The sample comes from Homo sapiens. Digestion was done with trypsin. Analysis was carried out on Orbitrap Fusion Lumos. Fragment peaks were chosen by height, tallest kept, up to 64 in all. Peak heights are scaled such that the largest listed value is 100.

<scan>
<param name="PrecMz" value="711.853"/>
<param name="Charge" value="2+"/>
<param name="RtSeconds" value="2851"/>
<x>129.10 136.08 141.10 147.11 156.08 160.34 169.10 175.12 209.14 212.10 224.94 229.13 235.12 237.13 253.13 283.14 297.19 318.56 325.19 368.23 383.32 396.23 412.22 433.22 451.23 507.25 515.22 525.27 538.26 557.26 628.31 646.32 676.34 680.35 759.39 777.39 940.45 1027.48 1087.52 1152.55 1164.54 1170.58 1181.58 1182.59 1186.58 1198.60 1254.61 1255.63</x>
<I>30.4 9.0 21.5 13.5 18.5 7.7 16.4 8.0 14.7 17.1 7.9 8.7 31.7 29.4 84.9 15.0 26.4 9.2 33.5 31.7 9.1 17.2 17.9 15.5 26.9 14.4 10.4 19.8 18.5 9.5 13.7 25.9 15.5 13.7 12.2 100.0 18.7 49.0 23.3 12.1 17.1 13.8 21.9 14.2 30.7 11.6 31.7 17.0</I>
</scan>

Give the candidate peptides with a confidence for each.
APGGLSYPAASPTPH, probability 0.99

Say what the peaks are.
156.08 [y1], 253.13 [y2], 451.23 [y4], 538.26 [y5], 680.35 [y7], 777.39 [y8], 940.45 [y9], 1027.48 [y10], 1254.61 [y13], 676.34 [y14²⁺], 169.10 [b2], 283.14 [b4], 396.23 [b5], 646.32 [b7], 1170.58 [b13], 235.12 [y2-H2O], 433.22 [y4-H2O], 759.39 [y8-H2O], 628.31 [b7-H2O], 1152.55 [b13-H2O], 141.10 [a2], 368.23 [a5], 212.10 [internal PGG], 325.19 [internal PGGL], 525.27 [internal PAASPT], 136.08 [immonium Y]